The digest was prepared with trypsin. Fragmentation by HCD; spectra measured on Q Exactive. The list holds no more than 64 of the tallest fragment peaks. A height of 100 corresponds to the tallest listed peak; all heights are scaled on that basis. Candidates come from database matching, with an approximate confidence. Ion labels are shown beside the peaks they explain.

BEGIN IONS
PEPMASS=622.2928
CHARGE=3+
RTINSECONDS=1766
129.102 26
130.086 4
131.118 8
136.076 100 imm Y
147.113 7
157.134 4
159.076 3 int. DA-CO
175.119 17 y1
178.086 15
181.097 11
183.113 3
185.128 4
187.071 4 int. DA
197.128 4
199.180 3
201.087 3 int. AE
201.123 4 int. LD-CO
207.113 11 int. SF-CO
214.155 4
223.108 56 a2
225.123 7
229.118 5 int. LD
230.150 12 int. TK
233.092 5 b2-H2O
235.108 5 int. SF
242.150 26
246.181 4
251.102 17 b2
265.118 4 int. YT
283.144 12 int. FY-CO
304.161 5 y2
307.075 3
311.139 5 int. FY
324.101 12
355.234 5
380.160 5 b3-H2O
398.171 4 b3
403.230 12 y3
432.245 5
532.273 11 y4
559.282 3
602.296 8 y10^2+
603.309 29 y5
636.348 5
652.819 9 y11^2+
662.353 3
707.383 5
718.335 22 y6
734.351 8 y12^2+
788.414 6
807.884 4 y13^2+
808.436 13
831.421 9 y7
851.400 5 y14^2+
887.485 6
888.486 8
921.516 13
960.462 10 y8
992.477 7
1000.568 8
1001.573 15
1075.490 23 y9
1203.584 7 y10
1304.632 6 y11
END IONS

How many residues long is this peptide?
15 amino acid residues.

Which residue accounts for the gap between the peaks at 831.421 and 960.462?
It works out to 129.041, which fits glutamate (E) (residue mass 129.043).

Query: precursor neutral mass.
(m/z − 1.00728) × 3 = 1863.857 Da.

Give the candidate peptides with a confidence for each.
YSFYTKDELDAEVER [near certain, 99%]
Likely interfering peptide: LQLVEQVGEVK [z=2] - y1 147.11, b2 242.15, y2 246.18, b3 355.23, y4 432.25, y7 788.41, y8 887.49, y9 1000.57